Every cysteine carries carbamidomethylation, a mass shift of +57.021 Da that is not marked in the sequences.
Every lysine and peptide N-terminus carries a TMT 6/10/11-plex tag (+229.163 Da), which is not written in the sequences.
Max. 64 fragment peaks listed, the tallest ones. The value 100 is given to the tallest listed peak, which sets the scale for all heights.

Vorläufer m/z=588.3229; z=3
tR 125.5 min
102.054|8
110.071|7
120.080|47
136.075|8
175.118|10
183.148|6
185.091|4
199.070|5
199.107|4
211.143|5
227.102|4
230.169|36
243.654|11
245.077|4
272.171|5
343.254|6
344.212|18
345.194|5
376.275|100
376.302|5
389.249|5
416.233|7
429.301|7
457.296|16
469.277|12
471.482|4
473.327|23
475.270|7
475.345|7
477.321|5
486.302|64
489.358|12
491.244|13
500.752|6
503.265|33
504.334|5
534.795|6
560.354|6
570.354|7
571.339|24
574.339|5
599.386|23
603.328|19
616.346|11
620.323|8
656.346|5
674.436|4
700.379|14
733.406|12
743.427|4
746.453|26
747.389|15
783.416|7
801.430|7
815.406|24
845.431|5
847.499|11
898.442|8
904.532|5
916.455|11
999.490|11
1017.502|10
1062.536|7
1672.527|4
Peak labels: {"102.054": "immonium E", "120.080": "immonium F", "175.118": "y1", "183.148": "int(LP-CO)", "211.143": "int(LP)", "230.169": "tag ion", "243.654": "y4++", "245.077": "int(ED)", "344.212": "b1", "389.249": "y3", "429.301": "a2", "457.296": "b2", "469.277": "y4-NH3", "486.302": "y4", "571.339": "b3", "599.386": "y5", "700.379": "b4", "746.453": "y6", "815.406": "b5", "847.499": "y7", "898.442": "b6-H2O", "916.455": "b6", "999.490": "b7-H2O", "1017.502": "b7"}
Putative peptide: NLNEDTTFLPLTR
Posterior probability: 99%
Mods: only the fixed ones
Molecular formula: C75[13C]4H128N19[15N]O25
Calculated monoisotopic mass: 1761.9464 Da
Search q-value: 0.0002
Order not fixed by the main ion series: L11-T12

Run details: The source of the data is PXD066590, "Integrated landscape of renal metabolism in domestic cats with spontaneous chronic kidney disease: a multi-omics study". Sampled organism(s): Felis catus. Sample conditions: material: kidney cortex. The enzyme used for digestion was trypsin. Instrument = Orbitrap Fusion Lumos.